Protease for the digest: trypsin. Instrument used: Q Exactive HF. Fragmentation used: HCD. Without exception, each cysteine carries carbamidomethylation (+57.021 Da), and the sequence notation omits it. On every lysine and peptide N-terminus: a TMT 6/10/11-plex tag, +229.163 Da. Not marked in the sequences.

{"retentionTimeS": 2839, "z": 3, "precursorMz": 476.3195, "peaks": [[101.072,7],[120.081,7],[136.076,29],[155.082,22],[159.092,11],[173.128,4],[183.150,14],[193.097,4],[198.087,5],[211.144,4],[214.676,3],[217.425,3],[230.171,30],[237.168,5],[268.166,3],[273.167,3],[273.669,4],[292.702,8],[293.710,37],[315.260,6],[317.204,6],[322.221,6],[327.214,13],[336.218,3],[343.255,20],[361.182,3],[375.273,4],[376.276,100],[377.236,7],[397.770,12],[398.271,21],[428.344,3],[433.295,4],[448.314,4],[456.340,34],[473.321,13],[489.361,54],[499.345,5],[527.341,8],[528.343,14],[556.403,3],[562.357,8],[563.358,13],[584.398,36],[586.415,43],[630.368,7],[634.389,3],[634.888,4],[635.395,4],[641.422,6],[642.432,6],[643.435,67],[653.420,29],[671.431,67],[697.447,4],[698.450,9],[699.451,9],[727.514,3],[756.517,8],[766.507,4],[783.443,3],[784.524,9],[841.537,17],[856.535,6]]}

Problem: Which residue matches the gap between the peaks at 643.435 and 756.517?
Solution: The gap equals 113.082 and corresponds to leucine or isoleucine (L/I), which has a residue mass of 113.084.

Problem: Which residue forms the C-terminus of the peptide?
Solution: Lysine, i.e. K.

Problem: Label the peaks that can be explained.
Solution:
mz,ion
376.28,y1 +K
489.36,y2 +L
586.42,y3 +P
293.71,y3++
643.44,y4 +G
322.22,y4++
756.52,y5 +L
343.26,b1 +L
456.34,b2 +I
584.40,b3 +Q
671.43,b4 +S
841.54,b6 +LG
653.42,b4-H2O
766.51,b5-H2O
315.26,a1
428.34,a2
556.40,a3
155.08,internal-GP
183.15,internal-PL-CO
211.14,internal-PL
268.17,internal-LGP
101.07,immonium Q
230.17,intact tag

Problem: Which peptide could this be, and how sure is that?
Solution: LIQSLGPLK, 0.99

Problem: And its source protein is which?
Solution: inositol-1,4-bisphosphate 1-phosphatase (Inpp1, A0ABK0LV86), residues 432 to 440.